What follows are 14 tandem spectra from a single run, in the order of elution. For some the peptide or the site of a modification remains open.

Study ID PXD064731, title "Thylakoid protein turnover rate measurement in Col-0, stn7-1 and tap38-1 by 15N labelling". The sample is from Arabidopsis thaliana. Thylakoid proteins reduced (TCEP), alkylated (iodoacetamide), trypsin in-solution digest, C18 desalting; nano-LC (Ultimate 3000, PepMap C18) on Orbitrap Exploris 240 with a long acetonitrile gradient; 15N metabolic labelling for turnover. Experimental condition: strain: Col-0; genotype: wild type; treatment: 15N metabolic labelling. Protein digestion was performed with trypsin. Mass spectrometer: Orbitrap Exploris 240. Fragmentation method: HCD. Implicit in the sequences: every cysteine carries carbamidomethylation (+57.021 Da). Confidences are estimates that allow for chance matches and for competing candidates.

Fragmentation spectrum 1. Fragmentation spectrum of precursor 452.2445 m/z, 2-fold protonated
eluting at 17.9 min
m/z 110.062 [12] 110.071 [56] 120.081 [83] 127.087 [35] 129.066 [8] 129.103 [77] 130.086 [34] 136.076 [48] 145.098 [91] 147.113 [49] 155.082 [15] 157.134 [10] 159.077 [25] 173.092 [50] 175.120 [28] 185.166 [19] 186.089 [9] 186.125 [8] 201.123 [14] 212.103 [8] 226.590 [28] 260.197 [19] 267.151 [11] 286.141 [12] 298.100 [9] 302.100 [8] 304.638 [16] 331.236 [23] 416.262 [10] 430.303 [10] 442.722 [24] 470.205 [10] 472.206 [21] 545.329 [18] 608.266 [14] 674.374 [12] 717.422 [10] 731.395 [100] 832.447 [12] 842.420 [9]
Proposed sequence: ATGEDVAIK [very strong]
Identified fragments:
731.395  y7
145.098  a2
129.103  y1-H2O
173.092  b2
147.113  y1
130.086  y1-NH3
159.077  int TG
331.236  y3
260.197  y2
545.329  y5
155.082  b2-H2O
286.141  int DVA
832.447  y8
674.374  y6
430.303  y4
212.103  b3-H2O
302.100  int GED

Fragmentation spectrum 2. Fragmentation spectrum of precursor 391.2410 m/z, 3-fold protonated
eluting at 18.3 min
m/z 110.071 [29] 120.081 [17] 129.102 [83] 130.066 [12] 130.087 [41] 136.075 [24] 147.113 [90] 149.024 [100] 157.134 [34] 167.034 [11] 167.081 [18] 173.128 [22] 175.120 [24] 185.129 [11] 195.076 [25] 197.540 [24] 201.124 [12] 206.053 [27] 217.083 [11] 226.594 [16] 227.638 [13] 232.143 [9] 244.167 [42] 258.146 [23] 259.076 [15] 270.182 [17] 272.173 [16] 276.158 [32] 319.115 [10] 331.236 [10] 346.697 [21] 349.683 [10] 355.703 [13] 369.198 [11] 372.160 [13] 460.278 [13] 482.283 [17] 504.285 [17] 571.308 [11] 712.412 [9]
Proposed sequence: KKVDIQEALK [strong]
Identified fragments:
147.113  y1
129.102  b2(2+)
130.087  y1-NH3
227.638  b4-NH3(2+)
460.278  y4
571.308  y5-NH3
331.236  y3

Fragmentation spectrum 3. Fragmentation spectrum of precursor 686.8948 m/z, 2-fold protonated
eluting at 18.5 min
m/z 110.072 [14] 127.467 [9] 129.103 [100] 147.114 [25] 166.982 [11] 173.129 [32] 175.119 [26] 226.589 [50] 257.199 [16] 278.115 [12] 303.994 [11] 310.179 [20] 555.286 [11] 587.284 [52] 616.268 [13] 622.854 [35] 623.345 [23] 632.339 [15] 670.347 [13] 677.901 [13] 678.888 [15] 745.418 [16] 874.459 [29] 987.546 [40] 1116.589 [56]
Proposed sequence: KKEIELQVTER [very strong]
Identified fragments:
1116.589  y9
987.546  y8
622.854  y10(2+)
874.459  y7
175.119  y1
257.199  b2
745.418  y6
632.339  y5
677.901  prec-H2O(2+)

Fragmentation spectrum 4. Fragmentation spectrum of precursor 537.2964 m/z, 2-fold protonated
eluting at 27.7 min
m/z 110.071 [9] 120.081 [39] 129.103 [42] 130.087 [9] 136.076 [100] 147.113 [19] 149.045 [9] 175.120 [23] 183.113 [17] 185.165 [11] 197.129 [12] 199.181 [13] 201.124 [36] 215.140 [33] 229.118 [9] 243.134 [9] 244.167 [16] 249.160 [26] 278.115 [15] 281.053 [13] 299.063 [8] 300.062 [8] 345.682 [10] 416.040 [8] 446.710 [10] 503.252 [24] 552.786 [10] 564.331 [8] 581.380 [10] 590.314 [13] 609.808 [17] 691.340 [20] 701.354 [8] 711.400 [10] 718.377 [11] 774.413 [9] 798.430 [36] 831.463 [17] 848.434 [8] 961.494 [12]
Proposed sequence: EILQNLSEK [very strong]
Identified fragments:
129.103  y1-H2O
798.430  b7
215.140  a2
147.113  y1
831.463  y7
590.314  y5
718.377  y6
711.400  b6
130.087  y1-NH3
243.134  b2
701.354  y6-NH3

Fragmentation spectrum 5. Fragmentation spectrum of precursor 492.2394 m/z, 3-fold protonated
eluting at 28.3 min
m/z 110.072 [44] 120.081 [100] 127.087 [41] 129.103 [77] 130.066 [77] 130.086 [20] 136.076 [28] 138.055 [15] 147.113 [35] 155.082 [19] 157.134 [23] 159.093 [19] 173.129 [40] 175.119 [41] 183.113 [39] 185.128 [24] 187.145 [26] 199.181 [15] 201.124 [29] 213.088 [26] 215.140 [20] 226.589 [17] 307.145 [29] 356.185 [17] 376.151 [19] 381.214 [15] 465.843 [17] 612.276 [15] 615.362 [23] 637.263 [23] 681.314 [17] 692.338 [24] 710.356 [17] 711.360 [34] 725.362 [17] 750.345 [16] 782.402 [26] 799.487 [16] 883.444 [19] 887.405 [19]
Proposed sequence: IPDYVHISQDCK [very strong]
Identified fragments:
129.103  y1-H2O
110.072  immonium H
147.113  y1
307.145  y2
136.076  immonium Y
637.263  y5
130.086  y1-NH3
887.405  y7
376.151  int PDY
725.362  b6
681.314  y11(2+)
750.345  y6
612.276  int PDYVH

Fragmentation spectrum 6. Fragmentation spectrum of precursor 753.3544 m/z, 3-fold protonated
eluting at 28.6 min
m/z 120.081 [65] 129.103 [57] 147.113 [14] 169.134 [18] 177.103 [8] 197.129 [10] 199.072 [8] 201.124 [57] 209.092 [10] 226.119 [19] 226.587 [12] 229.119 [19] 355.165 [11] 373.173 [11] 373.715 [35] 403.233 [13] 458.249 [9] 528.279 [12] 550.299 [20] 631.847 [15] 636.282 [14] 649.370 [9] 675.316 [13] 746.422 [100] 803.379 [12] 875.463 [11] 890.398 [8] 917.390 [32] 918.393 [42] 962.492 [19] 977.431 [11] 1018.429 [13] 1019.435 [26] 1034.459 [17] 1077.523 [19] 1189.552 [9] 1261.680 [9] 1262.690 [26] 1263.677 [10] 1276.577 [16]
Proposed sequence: KAQEAM[Oxidation]QSSGFDSEPVFNAAK [very strong]
Identified fragments:
746.422  y7
120.081  immonium F
129.103  y1-H2O
201.124  y2-NH3
373.715  y7(2+)
550.299  y5
1077.523  y10
962.492  y9
169.134  int PV-CO
1034.459  b10
147.113  y1
675.316  b6
403.233  y4
528.279  b5
803.379  b7
875.463  y8
977.431  b9
197.129  int PV
649.370  y6
890.398  b8

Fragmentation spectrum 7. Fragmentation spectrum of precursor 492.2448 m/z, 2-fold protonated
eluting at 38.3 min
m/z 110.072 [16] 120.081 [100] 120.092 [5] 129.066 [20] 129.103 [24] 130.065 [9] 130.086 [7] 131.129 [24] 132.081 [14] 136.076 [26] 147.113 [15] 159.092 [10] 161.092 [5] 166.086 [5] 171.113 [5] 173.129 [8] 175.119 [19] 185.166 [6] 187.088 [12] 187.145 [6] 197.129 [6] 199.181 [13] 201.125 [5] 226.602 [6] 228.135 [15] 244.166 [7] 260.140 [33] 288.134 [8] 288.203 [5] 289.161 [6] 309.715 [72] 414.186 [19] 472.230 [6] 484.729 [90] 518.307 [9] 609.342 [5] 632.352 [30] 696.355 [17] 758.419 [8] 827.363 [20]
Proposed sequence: TWNFIM[Oxidation]R [moderate]
Identified fragments:
120.081  immonium F
260.140  a2
632.352  y5-CH4SO
175.119  y1
696.355  y5
159.092  immonium W
518.307  y4-CH4SO
288.134  b2

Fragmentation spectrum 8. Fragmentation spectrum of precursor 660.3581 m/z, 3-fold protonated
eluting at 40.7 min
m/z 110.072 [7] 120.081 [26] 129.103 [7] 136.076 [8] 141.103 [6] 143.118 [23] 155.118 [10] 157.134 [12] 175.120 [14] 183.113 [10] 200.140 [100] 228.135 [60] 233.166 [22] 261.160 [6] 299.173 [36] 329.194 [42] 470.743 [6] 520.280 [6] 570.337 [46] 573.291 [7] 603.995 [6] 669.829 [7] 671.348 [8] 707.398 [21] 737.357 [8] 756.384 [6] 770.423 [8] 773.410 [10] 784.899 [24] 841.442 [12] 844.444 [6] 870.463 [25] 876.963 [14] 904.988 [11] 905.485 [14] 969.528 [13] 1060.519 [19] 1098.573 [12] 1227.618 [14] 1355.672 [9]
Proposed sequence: GLPWYRVHTVVLNDPGR [strong]
Identified fragments:
329.194  y3
143.118  a2
175.120  y1
905.485  y15(2+) 13C
904.988  y15(2+)
773.410  b6
671.348  y6
136.076  immonium Y
770.423  y7
110.072  immonium H
756.384  b6-NH3
Probably co-isolated: NIAIGGVQEEVYHPNALR [z=3] - b2 228.135, b3 299.173, y5 570.337, y6 707.398, y7 870.463, y8 969.528, y9 1098.573, y10 1227.618, y11 1355.672

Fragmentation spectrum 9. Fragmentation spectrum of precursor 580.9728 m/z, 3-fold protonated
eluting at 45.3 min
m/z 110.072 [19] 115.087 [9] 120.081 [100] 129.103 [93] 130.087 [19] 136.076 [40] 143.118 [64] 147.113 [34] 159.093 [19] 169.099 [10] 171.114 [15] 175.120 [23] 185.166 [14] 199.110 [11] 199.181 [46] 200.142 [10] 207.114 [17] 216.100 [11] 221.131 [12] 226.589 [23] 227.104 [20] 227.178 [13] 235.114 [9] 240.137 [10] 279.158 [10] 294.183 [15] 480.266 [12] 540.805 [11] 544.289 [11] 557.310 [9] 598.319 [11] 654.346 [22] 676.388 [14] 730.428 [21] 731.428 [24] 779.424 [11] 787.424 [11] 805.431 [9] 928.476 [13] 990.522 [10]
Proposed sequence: GIEKPEPPNFEIGWK [strong]
Identified fragments:
120.081  immonium F
129.103  y1-H2O
143.118  a2
147.113  y1
654.346  b6
159.093  immonium W
130.087  y1-NH3
171.114  b2
779.424  y6
544.289  y9(2+)
990.522  y8

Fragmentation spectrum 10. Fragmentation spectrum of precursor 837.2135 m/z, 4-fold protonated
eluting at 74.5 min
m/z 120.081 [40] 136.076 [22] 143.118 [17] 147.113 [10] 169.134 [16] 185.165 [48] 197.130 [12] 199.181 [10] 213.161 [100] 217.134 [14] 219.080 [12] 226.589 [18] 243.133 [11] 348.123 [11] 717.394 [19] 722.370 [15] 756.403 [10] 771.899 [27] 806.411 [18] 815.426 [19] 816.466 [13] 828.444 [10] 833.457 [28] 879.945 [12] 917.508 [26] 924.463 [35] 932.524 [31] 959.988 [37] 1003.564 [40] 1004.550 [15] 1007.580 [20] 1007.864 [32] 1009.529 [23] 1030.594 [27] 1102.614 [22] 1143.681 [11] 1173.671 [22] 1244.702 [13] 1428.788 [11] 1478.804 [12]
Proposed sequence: VLIPVAVCHALGHVTSNVSFAAVAVSFTHTIK [strong]
Identified fragments:
213.161  b2
185.165  a2
120.081  immonium F
1003.564  y9
932.524  y8
833.457  y7
169.134  int PV-CO
1244.702  y12
197.130  int PV
1478.804  y14
147.113  y1

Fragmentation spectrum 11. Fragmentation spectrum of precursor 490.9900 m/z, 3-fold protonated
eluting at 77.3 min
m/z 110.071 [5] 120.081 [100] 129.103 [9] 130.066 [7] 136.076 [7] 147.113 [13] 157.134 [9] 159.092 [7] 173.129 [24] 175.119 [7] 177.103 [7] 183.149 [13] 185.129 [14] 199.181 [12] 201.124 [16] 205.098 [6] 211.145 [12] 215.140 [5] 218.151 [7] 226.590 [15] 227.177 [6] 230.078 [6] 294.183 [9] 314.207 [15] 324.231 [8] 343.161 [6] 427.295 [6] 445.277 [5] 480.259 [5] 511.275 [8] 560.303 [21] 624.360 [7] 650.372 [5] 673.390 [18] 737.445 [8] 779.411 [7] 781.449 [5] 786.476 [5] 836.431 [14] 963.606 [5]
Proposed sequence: LAIPLLLLIAQHR [strong]
Identified fragments:
185.129  b2
157.134  a2
511.275  y4
737.445  y6
624.360  y5
175.119  y1
963.606  y8
110.071  immonium H

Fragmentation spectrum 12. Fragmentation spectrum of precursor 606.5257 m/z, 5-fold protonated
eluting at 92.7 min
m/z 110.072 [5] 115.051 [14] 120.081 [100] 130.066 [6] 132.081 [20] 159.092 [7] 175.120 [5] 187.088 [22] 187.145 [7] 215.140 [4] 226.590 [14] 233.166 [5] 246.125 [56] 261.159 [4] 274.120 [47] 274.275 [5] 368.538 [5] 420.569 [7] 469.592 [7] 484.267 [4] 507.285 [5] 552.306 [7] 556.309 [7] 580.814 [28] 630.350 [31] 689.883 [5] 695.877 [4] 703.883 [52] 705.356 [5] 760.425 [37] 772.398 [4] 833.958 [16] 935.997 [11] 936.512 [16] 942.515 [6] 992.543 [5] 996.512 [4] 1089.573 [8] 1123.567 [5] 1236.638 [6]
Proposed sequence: SWLSTSHFVLGFFLFVGHLWHAGRAR [strong]
Identified fragments:
120.081  immonium F
246.125  a2
703.883  y12(2+)
274.120  b2
760.425  y13(2+)
630.350  y11(2+)
580.814  y10(2+)
833.958  y14(2+)
935.997  y16(2+)
159.092  immonium W
556.309  y14(3+)
552.306  y9(2+)
420.569  y11(3+)
469.592  y12(3+)
507.285  y13(3+)
110.072  immonium H
368.538  y9(3+)
233.166  int FL-CO
175.120  y1
992.543  y17(2+)
261.159  int FL

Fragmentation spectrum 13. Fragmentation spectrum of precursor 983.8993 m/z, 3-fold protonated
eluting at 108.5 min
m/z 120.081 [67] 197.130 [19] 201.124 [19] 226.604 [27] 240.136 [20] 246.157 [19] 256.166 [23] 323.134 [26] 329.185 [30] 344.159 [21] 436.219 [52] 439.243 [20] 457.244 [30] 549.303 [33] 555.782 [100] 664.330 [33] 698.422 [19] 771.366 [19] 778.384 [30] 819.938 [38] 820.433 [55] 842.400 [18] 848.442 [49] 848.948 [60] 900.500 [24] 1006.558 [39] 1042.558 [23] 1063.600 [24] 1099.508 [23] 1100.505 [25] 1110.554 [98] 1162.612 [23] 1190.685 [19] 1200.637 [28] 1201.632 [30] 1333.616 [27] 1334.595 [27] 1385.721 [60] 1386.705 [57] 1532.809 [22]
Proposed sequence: ISGAQLAAILPLAVVHTLGNLFTNMSLGK [weak]
Identified fragments:
120.081  immonium F
1006.558  y19(2+)
329.185  b4
457.244  b5
1532.809  y14
240.136  b3-H2O
1190.685  y23(2+)
201.124  b2

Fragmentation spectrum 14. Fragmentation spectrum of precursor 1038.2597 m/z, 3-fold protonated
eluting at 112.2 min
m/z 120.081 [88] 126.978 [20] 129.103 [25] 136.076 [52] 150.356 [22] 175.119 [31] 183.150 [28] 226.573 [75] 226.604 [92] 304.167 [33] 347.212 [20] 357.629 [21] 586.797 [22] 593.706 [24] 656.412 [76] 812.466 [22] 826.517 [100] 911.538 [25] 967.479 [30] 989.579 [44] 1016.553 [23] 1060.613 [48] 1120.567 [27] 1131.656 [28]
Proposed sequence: GVFINPALVEPFGLTLIEAAAYGLPIVATR [strong]
Identified fragments:
826.517  y8
120.081  immonium F
656.412  y6
136.076  immonium Y
1060.613  y10
989.579  y9
304.167  b3
175.119  y1
1131.656  y11
129.103  a2
911.538  b9
812.466  b8